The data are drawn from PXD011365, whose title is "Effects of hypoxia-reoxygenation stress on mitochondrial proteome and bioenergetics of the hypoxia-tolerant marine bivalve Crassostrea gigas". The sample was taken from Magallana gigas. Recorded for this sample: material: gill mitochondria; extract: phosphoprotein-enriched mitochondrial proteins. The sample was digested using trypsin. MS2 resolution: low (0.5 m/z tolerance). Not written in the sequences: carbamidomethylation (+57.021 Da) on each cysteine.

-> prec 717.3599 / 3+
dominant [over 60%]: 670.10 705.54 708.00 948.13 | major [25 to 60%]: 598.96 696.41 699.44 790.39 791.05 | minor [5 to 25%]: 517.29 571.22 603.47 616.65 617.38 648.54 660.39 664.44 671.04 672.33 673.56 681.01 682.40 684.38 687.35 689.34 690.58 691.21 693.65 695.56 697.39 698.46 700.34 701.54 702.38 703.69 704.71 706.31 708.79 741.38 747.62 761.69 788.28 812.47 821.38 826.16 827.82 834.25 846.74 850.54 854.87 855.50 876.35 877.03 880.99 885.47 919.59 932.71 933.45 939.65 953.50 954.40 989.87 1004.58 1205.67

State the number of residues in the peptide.
21 residues.

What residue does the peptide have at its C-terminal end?
R, arginine.

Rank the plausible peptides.
AALGEEGINVYPVGPHQDGAR
Match probability: 99%
Lower-ranked matches: none close

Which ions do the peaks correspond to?
ion	m/z
y10^2	517.29
y11^2 +Y	598.96
y13^2 +NV	705.54
y15^2 +GI	790.39
y16^2 +E	854.87
y17^2 +E	919.59
y18^2 +G	948.13
y19^2 +L	1004.58
y19^3	670.10
b6	571.22
b8 +GI	741.38
b9 +N	855.50
b10 +V	954.40
y12^2 or b13-H2O^2	648.54

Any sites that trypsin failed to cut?
It has none.